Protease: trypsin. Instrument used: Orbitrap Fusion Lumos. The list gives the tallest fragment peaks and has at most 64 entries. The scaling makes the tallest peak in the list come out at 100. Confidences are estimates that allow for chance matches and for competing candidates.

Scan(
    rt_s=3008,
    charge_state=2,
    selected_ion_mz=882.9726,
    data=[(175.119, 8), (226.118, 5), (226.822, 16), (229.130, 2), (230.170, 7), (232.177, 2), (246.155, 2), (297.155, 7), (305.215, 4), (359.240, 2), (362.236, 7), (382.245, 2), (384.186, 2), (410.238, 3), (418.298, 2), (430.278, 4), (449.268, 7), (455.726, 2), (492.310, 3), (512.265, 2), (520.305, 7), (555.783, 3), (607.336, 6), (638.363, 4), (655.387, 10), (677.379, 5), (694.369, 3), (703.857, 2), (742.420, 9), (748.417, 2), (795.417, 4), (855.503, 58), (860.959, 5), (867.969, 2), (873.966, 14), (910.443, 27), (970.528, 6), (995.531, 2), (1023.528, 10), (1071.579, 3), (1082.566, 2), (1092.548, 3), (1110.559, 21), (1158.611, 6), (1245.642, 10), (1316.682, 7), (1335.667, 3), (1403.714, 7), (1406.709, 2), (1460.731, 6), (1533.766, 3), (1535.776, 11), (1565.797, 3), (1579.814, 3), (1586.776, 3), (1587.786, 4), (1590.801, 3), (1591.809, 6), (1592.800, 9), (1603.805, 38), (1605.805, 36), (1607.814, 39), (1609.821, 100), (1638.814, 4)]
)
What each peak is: 175.119 = y1, 246.155 = y2, 359.240 = y3, 430.278 = y4, 655.387 = y6, 742.420 = y7, 855.503 = y8, 970.528 = y9, 1071.579 = y10, 1158.611 = y11, 1245.642 = y12, 1316.682 = y13, 1403.714 = y14, 362.236 = b1, 449.268 = b2, 520.305 = b3, 607.336 = b4, 694.369 = b5, 795.417 = b6, 910.443 = b7, 1023.528 = b8, 1110.559 = b9, 1335.667 = b11, 1406.709 = b12, 229.130 = y2-17, 638.363 = y6-17, 1092.548 = b9-18, 492.310 = a3, 995.531 = a8, 1082.566 = a9, 873.966 = precursor-18^2, 226.118 = internal PQ, 297.155 = internal PQA, 384.186 = internal SPQA, 410.238 = internal PQAI, 305.215 = whole tag
Proposed sequence: [+304.2071]-GSASSTDLSPQAIAR (confidence 99%)
Modified residues: a TMTpro tag on the N-terminus
Explained intensity: 47%
Backbone bonds with an ion: 13 of 14
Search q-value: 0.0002
Precursor neutral mass: 1763.931 Da
Residues whose order the peaks leave open: P10-Q11